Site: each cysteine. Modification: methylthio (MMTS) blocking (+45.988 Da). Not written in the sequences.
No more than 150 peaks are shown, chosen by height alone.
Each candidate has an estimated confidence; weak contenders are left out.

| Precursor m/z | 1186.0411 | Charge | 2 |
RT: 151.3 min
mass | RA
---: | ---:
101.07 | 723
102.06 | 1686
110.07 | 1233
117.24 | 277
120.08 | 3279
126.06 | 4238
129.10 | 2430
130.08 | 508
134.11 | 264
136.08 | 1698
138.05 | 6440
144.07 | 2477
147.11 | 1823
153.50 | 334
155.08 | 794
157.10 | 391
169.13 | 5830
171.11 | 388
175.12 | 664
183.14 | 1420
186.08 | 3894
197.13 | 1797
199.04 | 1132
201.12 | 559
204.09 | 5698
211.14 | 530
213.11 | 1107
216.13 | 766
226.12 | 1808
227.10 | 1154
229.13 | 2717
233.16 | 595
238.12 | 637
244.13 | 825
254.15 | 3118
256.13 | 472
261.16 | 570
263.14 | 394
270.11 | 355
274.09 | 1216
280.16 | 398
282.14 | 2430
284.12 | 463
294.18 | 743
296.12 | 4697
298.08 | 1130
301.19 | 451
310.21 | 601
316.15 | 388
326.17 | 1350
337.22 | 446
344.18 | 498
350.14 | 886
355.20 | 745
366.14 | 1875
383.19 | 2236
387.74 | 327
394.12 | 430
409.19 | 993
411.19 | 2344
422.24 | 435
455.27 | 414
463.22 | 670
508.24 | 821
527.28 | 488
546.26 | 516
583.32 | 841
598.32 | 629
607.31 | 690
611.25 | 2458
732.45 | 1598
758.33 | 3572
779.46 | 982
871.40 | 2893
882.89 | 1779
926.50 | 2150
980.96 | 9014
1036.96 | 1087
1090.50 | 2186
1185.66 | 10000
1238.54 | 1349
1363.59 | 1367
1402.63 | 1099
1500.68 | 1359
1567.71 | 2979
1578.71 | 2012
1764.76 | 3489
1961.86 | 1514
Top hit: [Gln->pyro-Glu]-QAVEPVGESKDDYVIFSDICK
Estimated confidence: 99%
Also possible: none
Mods: cyclisation to pyroglutamate on the N-terminus
Matched intensity: 40%
Bond coverage: 12 of 20
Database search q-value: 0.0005
Observed mass: 2370.068 Da
Residues whose order the peaks leave open: Q1-V3, G7-E8, S9-K10, Y13-V14, S17-D18, I19-C20
Peak labels:
- 147.11: y1
- 409.19: y3
- 611.25: y5
- 758.33: y6
- 871.40: y7
- 1363.59: y11
- 1578.71: y13
- 1764.76: y15
- 882.89: y15^2
- 980.96: y17^2
- 282.14: b3
- 411.19: b4
- 508.24: b5
- 607.31: b6
- 1238.54: b12
- 1500.68: b14
- 129.10: y1-H2O
- 1036.96: y18-NH3^2
- 155.08: a2
- 254.15: a3
- 383.19: a4
- 316.15: int SDI
- 326.17: int VEP
- 394.12: int DDY
- 463.22: int IFSD
- 598.32: int PVGESK
- 101.07: Imm-Q
- 102.06: Imm-E
- 120.08: Imm-F
- 136.08: Imm-Y

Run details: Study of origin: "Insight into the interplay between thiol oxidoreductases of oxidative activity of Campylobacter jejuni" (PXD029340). In terms of species, the sample is from Campylobacter jejuni subsp. jejuni 81116. The sample: strain: 81116; genome: CP000814; material: cells; extract: periplasmic proteins (osmotic shock, TCA precipitation); medium: BHI with 5% fetal bovine serum; time: 16-18 h; setting: microaerobic, 37 °C. Protease: trypsin. Instrument | Q Exactive.